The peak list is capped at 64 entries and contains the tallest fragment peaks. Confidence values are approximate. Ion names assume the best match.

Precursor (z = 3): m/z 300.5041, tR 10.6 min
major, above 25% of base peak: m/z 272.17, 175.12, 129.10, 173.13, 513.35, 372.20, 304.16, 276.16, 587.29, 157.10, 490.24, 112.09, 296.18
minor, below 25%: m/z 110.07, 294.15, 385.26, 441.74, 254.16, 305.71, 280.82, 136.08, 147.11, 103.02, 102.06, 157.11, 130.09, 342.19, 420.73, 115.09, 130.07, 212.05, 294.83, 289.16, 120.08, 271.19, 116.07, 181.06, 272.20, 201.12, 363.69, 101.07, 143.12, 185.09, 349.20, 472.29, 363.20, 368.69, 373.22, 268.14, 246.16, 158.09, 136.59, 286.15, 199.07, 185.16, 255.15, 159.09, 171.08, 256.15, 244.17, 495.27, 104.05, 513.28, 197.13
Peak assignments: 175.12 (y1 +R), 272.17 (y2 +P), 136.59 (y2++), 385.26 (y3 +L), 349.20 (y7++), 157.11 (y1-H2O), 158.09 (y1-NH3), 254.16 (y2-H2O), 255.15 (y2-NH3), 185.09 (b2-H2O), 294.83 (precursor-NH3+++), 112.09 (R-NH3 immonium)
Call: TTPTGGLPR
Assignment confidence: 0.90
Calculated monoisotopic mass: 898.4872 Da
Precursor error: +3.6 ppm
Share of listed intensity explained: 28%
Cleavages seen: 4 of 8
Protein match: Zinc finger protein Pegasus (IKZF5, Q9H5V7)
Precursor neutral mass: 898.490 Da

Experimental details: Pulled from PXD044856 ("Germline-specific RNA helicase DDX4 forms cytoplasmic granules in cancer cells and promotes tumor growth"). The sample was sourced from Homo sapiens. Sample details: treatment: anti-DDX4 immunoprecipitation; extract: immunoprecipitate. Cleaved with trypsin. MS/MS on LTQ Orbitrap Elite, fragmentation by HCD.